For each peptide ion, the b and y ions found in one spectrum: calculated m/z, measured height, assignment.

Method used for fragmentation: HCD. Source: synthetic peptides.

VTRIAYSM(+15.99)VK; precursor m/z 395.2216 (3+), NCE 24
542.795 : 1.000 "y9++"
480.249 : 0.120 "y4"
492.271 : 0.110 "y8++"
541.346 : 0.100 "b5"
643.312 : 0.090 "y5"
470.309 : 0.030 "b4"
147.113 : 0.020 "y1"
322.160 : 0.020 "y5++"
357.224 : 0.020 "b3"
714.349 : 0.020 "y6"
246.181 : 0.010 "y2"
271.176 : 0.010 "b5++"
393.217 : 0.010 "y3"
938.476 : 0.010 "b8"

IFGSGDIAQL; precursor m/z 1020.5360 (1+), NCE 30
577.262 : 1.000 "b6"
690.346 : 0.390 "b7"
761.383 : 0.330 "b8"
261.160 : 0.310 "b2"
260.160 : 0.260 "y2"
318.181 : 0.160 "b3"
331.198 : 0.150 "y3"
889.441 : 0.140 "b9"
405.213 : 0.110 "b4"
907.452 : 0.100 "y9"
444.282 : 0.090 "y4"

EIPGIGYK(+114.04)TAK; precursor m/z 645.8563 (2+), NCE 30
524.793 : 1.000 "y9++"
1048.579 : 0.180 "y9"
781.420 : 0.160 "y6"
951.526 : 0.090 "y8"
894.504 : 0.040 "y7"
243.134 : 0.030 "b2"
147.113 : 0.020 "y1"
319.198 : 0.020 "y3"
561.336 : 0.020 "y4"
724.399 : 0.020 "y5"
730.377 : 0.020 "b7"
447.756 : 0.010 "y7++"

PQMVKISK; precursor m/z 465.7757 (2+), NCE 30
705.433 : 1.000 "y6"
226.119 : 0.880 "b2"
833.491 : 0.420 "y7"
234.145 : 0.380 "y2"
357.159 : 0.250 "b3"
574.392 : 0.240 "y5"
147.113 : 0.210 "y1"
475.324 : 0.200 "y4"
456.228 : 0.190 "b4"
347.229 : 0.180 "y3"
584.323 : 0.120 "b5"
417.249 : 0.110 "y7++"
697.407 : 0.110 "b6"
784.439 : 0.060 "b7"
392.723 : 0.040 "b7++"
349.207 : 0.020 "b6++"

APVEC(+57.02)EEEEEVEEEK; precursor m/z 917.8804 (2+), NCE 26
882.362 : 1.000 "y14++"
169.097 : 0.400 "b2"
397.208 : 0.400 "b4"
534.241 : 0.360 "y4"
1438.553 : 0.360 "y11"
1567.595 : 0.360 "y12"
268.166 : 0.320 "b3"
1020.437 : 0.240 "y8"
1149.479 : 0.240 "y9"
1278.522 : 0.240 "y10"
276.155 : 0.200 "y2"
405.198 : 0.200 "y3"
891.394 : 0.200 "y7"
557.239 : 0.160 "b5"
633.309 : 0.160 "y5"
686.281 : 0.160 "b6"
1202.452 : 0.160 "b10"
147.113 : 0.120 "y1"
762.352 : 0.120 "y6"
815.324 : 0.120 "b7"
944.367 : 0.120 "b8"
1301.520 : 0.120 "b11"
1666.664 : 0.120 "y13"
719.780 : 0.080 "y11++"
833.835 : 0.080 "y13++"
1073.409 : 0.080 "b9"
784.301 : 0.040 "y12++"
1430.563 : 0.040 "b12"